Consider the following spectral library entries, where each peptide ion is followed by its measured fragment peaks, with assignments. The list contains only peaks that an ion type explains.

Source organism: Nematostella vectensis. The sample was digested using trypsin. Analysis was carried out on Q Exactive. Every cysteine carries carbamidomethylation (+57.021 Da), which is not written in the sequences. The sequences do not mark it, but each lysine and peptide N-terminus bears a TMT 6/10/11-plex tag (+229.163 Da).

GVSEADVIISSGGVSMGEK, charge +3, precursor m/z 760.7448
> 102.055 3 [Imm-E]
> 104.053 3 [Imm-M]
> 183.112 2 [internal IS-H2O]
> 187.071 7 [internal AD]
> 199.180 3 [internal II-CO]
> 201.123 7 [internal IS]
> 202.082 3 [internal SGG]
> 227.175 2 [internal II]
> 230.169 39 [tag ion]
> 289.113 4 [internal SSGG]
> 301.149 3 [internal SGGV]
> 376.274 36 [y1]
> 386.259 5 [b2]
> 505.316 10 [y2]
> 562.338 47 [y3]
> 673.368 5 [b5]
> 693.378 21 [y4]
> 780.409 46 [y5]
> 788.396 96 [b6]
> 859.466 5 [a7]
> 879.473 5 [y6]
> 887.464 100 [b7]
> 936.500 10 [y7]
> 993.520 13 [y8]
> 1000.548 62 [b8]
> 1080.550 8 [y9]
> 1113.633 9 [b9]
> 1167.589 11 [y10]
> 1200.662 5 [b10]
> 1280.661 3 [y11]
> 1401.743 2 [b13]
Posterior probability: 98%

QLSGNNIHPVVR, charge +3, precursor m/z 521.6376
> 110.071 100 [Imm-H]
> 112.087 3 [Imm-R-NH3]
> 158.092 4 [y1-NH3]
> 169.133 9 [internal PV-CO]
> 175.118 31 [y1]
> 197.127 13 [internal PV]
> 229.092 2 [internal NN]
> 230.169 8 [tag ion]
> 235.118 4 [internal HP]
> 251.149 3 [internal IH]
> 257.159 8 [y2-NH3]
> 274.186 4 [y2]
> 330.232 3 [a1]
> 356.227 2 [y3-NH3]
> 358.227 17 [b1]
> 373.254 5 [y3]
> 433.254 2 [internal HPVV]
> 443.316 3 [a2]
> 453.279 9 [y4-NH3]
> 470.306 95 [y4]
> 530.349 2 [a3]
> 540.332 5 [b3-H2O]
> 558.342 13 [b3]
> 590.336 2 [y5-NH3]
> 597.352 3 [b4-H2O]
> 607.364 35 [y5]
> 615.363 10 [b4]
> 701.411 3 [a5]
> 720.448 3 [y6]
> 729.406 24 [b5]
> 815.453 7 [a6]
> 826.422 8 [b6-NH3]
> 834.490 2 [y7]
> 843.447 47 [b6]
> 928.537 5 [a7]
> 939.507 2 [b7-NH3]
> 956.532 10 [b7]
> 1092.585 1 [y10]
> 1093.589 2 [b8]
Posterior probability: 99%

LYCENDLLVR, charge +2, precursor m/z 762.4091
> 102.055 3 [Imm-E]
> 112.087 7 [Imm-R-NH3]
> 133.042 2 [Imm-C(cam)]
> 136.075 4 [Imm-Y]
> 157.108 3 [y1-H2O]
> 158.092 11 [y1-NH3]
> 175.118 100 [y1]
> 185.164 6 [internal LV-CO]
> 213.159 5 [internal LV]
> 227.174 5 [internal LL]
> 230.076 5 [internal ND]
> 230.169 93 [tag ion]
> 257.160 18 [y2-NH3]
> 274.186 9 [y2]
> 290.079 2 [internal CE]
> 315.258 34 [a1]
> 324.100 4 [internal YC]
> 343.160 3 [internal NDL]
> 343.253 50 [b1]
> 359.118 3 [internal END]
> 370.243 6 [y3-NH3]
> 387.270 8 [y3]
> 478.321 6 [a2]
> 483.327 3 [y4-NH3]
> 500.353 94 [y4]
> 506.316 24 [b2]
> 519.148 5 [internal CEND]
> 598.353 3 [y5-NH3]
> 615.380 5 [y5]
> 638.350 5 [a3]
> 666.346 16 [b3]
> 712.395 4 [y6-NH3]
> 729.422 14 [y6]
> 767.394 5 [a4]
> 795.388 15 [b4]
> 858.463 7 [y7]
> 909.429 6 [b5]
> 1006.448 3 [b6-H2O]
> 1007.429 3 [b6-NH3]
> 1018.495 18 [y8]
> 1024.457 98 [b6]
> 1109.545 3 [a7]
> 1137.541 33 [b7]
> 1181.558 42 [y9]
> 1222.632 3 [a8]
> 1250.624 18 [b8]
Posterior probability: 99%

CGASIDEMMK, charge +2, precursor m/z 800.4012
> 102.055 4 [Imm-E]
> 230.169 100 [tag ion]
> 362.204 17 [a1]
> 376.274 36 [y1]
> 390.199 23 [b1]
> 447.221 10 [b2]
> 490.263 10 [a3]
> 507.314 16 [y2]
> 518.257 18 [b3]
> 577.293 4 [y8^2]
> 605.289 22 [b4]
> 638.354 18 [y3]
> 690.379 6 [a5]
> 700.362 3 [b5-H2O]
> 718.373 10 [b5]
> 749.388 4 [y4-H2O]
> 767.396 30 [y4]
> 833.399 40 [b6]
> 882.422 16 [y5]
> 934.446 4 [a7]
> 962.440 22 [b7]
> 995.507 7 [y6]
> 1065.484 5 [a8]
> 1082.538 11 [y7]
> 1093.480 14 [b8]
> 1153.574 3 [y8]
> 1210.597 15 [y9]
> 1224.522 10 [b9]
Posterior probability: 99%

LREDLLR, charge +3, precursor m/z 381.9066
> 102.055 9 [Imm-E]
> 112.087 14 [Imm-R-NH3]
> 158.092 13 [y1-NH3]
> 175.118 57 [y1]
> 230.169 10 [tag ion]
> 288.202 19 [y2]
> 315.258 5 [a1]
> 343.253 11 [b1]
> 401.286 33 [y3]
> 482.327 13 [b2-NH3]
> 499.354 8 [b2]
> 516.312 11 [y4]
> 600.401 9 [a3]
> 611.370 5 [b3-NH3]
> 627.344 5 [y5-H2O]
> 628.395 5 [b3]
> 645.357 8 [y5]
> 726.395 9 [b4-NH3]
> 743.422 100 [b4]
> 784.428 2 [y6-NH3]
> 801.456 3 [y6]
> 856.506 16 [b5]
> 941.595 9 [a6]
> 969.599 2 [b6]
Posterior probability: 99%

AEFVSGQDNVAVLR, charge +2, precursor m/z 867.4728
> 112.087 9 [Imm-R-NH3]
> 120.080 8 [Imm-F]
> 158.092 12 [y1-NH3]
> 175.118 81 [y1]
> 230.169 100 [tag ion]
> 271.175 13 [y2-NH3]
> 273.211 20 [a1]
> 288.202 8 [y2]
> 301.206 33 [b1]
> 402.254 16 [a2]
> 430.248 55 [b2]
> 458.308 7 [y4]
> 549.320 15 [a3]
> 577.316 48 [b3]
> 648.388 9 [a4]
> 671.417 74 [y6]
> 676.383 54 [b4]
> 763.414 19 [b5]
> 820.436 7 [b6]
> 948.496 9 [b7]
> 971.520 16 [y9]
> 1058.554 44 [y10]
> 1063.521 29 [b8]
> 1157.621 27 [y11]
> 1177.563 23 [b9]
> 1276.629 9 [b10]
> 1304.691 28 [y12]
> 1347.669 13 [b11]
> 1433.734 22 [y13]
> 1446.738 9 [b12]
Posterior probability: 99%